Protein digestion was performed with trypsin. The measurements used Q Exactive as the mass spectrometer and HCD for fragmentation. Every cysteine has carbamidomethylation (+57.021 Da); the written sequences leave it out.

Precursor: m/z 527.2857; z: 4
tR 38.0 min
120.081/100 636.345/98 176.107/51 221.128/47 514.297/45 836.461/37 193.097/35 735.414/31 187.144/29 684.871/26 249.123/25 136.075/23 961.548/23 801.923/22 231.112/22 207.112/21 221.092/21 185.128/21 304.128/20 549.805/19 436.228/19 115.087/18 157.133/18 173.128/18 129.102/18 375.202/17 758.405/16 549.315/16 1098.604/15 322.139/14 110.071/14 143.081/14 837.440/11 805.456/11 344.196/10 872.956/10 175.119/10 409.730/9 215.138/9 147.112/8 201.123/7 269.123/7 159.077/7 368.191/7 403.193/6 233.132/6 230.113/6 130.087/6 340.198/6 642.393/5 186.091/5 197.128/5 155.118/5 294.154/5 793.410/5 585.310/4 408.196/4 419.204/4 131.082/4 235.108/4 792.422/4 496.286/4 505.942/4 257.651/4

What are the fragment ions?
y1 at 147.112, y5 at 514.297, y5++ at 257.651, y6 at 642.393, y7 at 805.456, y9 at 961.548, y10 at 1098.604, y10++ at 549.805, y13++ at 684.871, y14++ at 758.405, y14+++ at 505.942, y15++ at 801.923, y16++ at 837.440, y17++ at 872.956, b2 at 249.123, y1-H2O at 129.102, y1-NH3 at 130.087, y15-NH3++ at 793.410, b2-H2O at 231.112, b3-H2O at 344.196, a2 at 221.128, int AA-CO at 115.087, int AS-CO at 131.082, int AA at 143.081, int IA-CO at 157.133, int AS at 159.077, int IA at 185.128, int TI-CO at 187.144, int TI-H2O at 197.128, int SF-CO at 207.112, int TI at 215.138, int AAS at 230.113, int SF at 235.108, int PGN at 269.123, int VHG at 294.154, int PGNV at 368.191, int GNVH at 408.196, Imm-H at 110.071, Imm-F at 120.081, Imm-Y at 136.075

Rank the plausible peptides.
FTIAASFGNVHGVYKPGNVK
Certainty: 0.99